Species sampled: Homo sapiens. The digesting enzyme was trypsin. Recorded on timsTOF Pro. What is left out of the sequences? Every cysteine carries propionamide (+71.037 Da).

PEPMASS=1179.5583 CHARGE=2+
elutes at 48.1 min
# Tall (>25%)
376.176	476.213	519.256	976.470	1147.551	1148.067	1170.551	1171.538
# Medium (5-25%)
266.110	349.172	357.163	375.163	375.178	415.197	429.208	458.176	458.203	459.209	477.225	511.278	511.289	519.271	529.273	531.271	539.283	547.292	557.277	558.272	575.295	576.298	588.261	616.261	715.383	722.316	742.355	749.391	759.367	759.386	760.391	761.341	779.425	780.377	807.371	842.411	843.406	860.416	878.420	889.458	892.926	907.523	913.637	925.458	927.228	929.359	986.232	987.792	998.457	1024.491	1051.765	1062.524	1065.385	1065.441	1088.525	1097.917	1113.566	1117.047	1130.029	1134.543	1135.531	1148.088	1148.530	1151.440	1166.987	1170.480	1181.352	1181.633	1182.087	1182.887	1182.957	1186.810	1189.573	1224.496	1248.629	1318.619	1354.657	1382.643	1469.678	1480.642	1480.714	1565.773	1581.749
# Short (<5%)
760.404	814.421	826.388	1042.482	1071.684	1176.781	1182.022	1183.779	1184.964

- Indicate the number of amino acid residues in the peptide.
  20 amino acid residues.

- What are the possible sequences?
  M[Oxidation]QVTVTTTYFGHSEQISQER (prob. 0.99)

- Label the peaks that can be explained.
  519.256 [y4], 760.391 [y6], 976.470 [y8], 1170.551 [y10], 1581.749 [y13], 375.163 [b3], 476.213 [b4], 575.295 [b5], 878.420 [b8], 1382.643 [b12], 1469.678 [b13], 415.197 [y3-NH3], 357.163 [b3-H2O], 458.203 [b4-H2O], 511.289 [b5-CH4SO], 557.277 [b5-H2O], 759.367 [b7-H2O], 860.416 [b8-H2O], 1171.538 [b10-NH3], 547.292 [a5], 1147.551 [precursor-CH4SO++]

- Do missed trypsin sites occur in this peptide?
  No, none.